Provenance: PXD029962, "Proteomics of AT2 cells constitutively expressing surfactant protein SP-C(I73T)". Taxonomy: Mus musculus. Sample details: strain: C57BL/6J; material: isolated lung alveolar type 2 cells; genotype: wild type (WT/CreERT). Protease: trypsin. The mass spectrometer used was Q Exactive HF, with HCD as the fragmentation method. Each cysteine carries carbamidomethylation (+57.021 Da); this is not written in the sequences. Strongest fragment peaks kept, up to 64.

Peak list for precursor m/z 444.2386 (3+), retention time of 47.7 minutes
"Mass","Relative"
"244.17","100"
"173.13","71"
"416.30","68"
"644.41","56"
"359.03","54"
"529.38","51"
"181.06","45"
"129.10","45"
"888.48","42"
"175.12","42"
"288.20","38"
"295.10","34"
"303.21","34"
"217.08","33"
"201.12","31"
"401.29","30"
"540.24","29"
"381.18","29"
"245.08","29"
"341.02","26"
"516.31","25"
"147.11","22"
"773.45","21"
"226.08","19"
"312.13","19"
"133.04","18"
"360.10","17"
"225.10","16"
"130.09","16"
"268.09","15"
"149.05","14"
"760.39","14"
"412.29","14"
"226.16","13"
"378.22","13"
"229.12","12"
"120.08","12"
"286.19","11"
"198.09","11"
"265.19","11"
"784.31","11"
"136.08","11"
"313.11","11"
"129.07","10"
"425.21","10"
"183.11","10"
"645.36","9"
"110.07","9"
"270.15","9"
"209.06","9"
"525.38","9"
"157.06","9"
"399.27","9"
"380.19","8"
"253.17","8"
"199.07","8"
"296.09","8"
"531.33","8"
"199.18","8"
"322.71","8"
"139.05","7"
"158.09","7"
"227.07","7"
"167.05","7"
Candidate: QNSLDEDLIRK, 0.99
Molecular formula: C55H95N17O21
Monoisotopic mass: 1329.6888 Da
Explained intensity: 38%
Bond coverage: 7 of 10
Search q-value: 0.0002
Neutral mass: 1329.694 Da
Residues the ladder does not order: Q1-L4
Fragment annotation:
- y1, 147.11
- y2, 303.21
- y3, 416.30
- y4, 529.38
- y4++, 265.19
- y5, 644.41
- y5++, 322.71
- y6, 773.45
- y7, 888.48
- y1-H2O, 129.10
- y1-NH3, 130.09
- y2-NH3, 286.19
- y3-NH3, 399.27
- y6-H2O++, 378.22
- b2-H2O, 225.10
- b2-NH3, 226.08
- b3-H2O, 312.13
- b3-NH3, 313.11
- b4-H2O, 425.21
- b5-H2O, 540.24
- b7-H2O, 784.31
- int. DED, 360.10